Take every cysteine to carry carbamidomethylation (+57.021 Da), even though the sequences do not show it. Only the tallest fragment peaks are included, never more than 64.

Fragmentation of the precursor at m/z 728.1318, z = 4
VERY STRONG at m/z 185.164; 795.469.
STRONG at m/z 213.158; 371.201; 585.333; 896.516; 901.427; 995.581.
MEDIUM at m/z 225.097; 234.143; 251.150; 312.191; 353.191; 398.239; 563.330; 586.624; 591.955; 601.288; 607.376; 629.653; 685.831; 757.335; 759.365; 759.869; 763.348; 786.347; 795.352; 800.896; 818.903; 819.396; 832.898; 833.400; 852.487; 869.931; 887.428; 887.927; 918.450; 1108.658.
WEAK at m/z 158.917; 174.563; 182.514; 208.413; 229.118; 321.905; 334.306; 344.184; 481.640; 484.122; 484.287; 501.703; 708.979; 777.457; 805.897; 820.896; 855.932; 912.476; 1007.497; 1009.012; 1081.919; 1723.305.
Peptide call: LVESM(ox)KDVVSHEFFHIVTPLTIHSK, probability 99%
Formula: C133H209N33O38S
Mass error: -6.0 ppm
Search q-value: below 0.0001
Residues the ladder does not order: L1-V2, E3-V8, V9-E12, P19-L20, S24-K25
Peaks accounted for:
234.143  y2
371.201  y3
484.287  y4
585.333  y5
795.469  y7
398.239  y7^2
896.516  y8
995.581  y9
1108.658  y10
213.158  b2
918.450  b8
685.831  b12^2
759.365  b13^2
832.898  b14^2
901.427  b15^2
601.288  b15^3
1007.497  b17^2
353.191  y3-18
777.457  y7-18
185.164  a2
225.097  int. SH
229.118  int. VE
251.150  int. HI
312.191  int. TPL
759.869  b13^2 iso1
833.400  b14^2 iso1

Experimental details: The sample derives from Flavobacterium johnsoniae UW101. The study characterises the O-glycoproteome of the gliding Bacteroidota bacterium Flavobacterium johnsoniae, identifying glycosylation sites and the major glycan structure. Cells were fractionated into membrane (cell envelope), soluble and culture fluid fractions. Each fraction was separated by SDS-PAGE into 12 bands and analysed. Conditions of this sample: strain: UW101; material: soluble fraction; extract: SDS-PAGE gel bands, trypsin digest. Digest: trypsin. Tandem mass spectra were obtained on Orbitrap Fusion Lumos.